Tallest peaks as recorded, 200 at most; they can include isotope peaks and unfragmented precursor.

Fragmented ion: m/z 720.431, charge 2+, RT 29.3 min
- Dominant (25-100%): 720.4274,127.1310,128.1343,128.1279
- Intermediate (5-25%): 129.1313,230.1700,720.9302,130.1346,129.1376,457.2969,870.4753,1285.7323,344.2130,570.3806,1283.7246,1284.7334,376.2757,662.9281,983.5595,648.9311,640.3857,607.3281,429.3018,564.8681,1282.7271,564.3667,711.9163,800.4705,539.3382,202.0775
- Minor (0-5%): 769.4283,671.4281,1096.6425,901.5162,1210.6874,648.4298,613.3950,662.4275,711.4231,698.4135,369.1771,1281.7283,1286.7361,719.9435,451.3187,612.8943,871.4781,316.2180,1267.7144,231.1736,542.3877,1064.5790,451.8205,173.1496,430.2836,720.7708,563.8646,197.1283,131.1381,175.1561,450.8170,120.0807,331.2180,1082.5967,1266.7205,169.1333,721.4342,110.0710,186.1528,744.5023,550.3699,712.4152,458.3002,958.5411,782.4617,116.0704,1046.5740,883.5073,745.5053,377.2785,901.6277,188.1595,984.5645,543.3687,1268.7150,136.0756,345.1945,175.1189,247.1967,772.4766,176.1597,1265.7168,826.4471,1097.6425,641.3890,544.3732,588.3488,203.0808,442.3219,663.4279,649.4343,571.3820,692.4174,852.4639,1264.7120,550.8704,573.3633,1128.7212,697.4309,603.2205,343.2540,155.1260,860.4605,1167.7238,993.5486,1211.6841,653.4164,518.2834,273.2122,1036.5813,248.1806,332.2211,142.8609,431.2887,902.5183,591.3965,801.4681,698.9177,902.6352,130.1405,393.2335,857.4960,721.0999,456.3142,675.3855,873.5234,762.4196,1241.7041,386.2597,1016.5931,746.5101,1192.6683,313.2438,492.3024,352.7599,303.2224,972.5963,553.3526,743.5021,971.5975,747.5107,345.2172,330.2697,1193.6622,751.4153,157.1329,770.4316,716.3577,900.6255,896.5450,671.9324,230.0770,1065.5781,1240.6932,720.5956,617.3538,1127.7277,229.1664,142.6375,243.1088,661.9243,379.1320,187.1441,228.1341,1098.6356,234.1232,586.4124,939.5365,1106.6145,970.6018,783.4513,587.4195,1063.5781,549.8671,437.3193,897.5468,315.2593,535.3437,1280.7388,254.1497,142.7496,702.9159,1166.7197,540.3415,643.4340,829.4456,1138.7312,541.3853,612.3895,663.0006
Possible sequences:
1. [TMT6plex]-NLITETYK[TMT6plex] 99%
Calculated monoisotopic mass: 1438.8437 Da | Cleavages seen: 7 of 7 | Order not fixed by the main ion series: none
Fragment matches:
reporter	127.1310
reporter	128.1279
reporter	128.1343
reporter	129.1313
reporter	129.1376
reporter	130.1346
reporter	130.1405
reporter	131.1381
Imm-Y	136.0756
whole tag	230.1700
whole tag isotope	231.1736
a1	316.2180
b1	344.2130
b1 isotope	345.2172
y1	376.2757
y1 isotope	377.2785
a2	429.3018
b2	457.2969
b2 isotope	458.3002
y2	539.3382
y2 isotope	540.3415
a3	542.3877
b3-NH3	553.3526
b3	570.3806
b3 isotope	571.3820
y3	640.3857
y3 isotope	641.3890
a4	643.4340
b4-H2O	653.4164
b4	671.4281
p-H2O^2+	711.4231
p-NH3^2+	711.9163
p-NH3^2+ isotope	712.4152
p^2+	720.4274
p^2+ isotope	720.9302
p^2+ 2nd isotope	721.4342
y4-H2O	751.4153
y4	769.4283
y4 isotope	770.4316
a5	772.4766
b5-H2O	782.4617
b5-NH3	783.4513
b5	800.4705
b5 isotope	801.4681
y5-H2O	852.4639
y5	870.4753
y5 isotope	871.4781
a6	873.5234
b6-H2O	883.5073
b6	901.5162
b6 isotope	902.5183
y6	983.5595
y6 isotope	984.5645
a7	1036.5813
b7-H2O	1046.5740
b7	1064.5790
b7 isotope	1065.5781
y7	1096.6425
y7 isotope	1097.6425

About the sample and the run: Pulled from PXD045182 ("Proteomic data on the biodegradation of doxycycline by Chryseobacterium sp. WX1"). The specimen is from Chryseobacterium sp. P567. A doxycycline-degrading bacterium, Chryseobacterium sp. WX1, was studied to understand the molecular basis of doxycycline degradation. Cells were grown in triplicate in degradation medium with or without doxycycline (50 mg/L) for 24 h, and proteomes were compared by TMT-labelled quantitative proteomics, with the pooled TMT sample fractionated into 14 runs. Recorded for this sample: strain: WX1; material: cells; time: 24 h; medium: doxycycline degradation medium. The proteins had been digested by trypsin. Spectra were recorded on Orbitrap Exploris 480 using HCD fragmentation.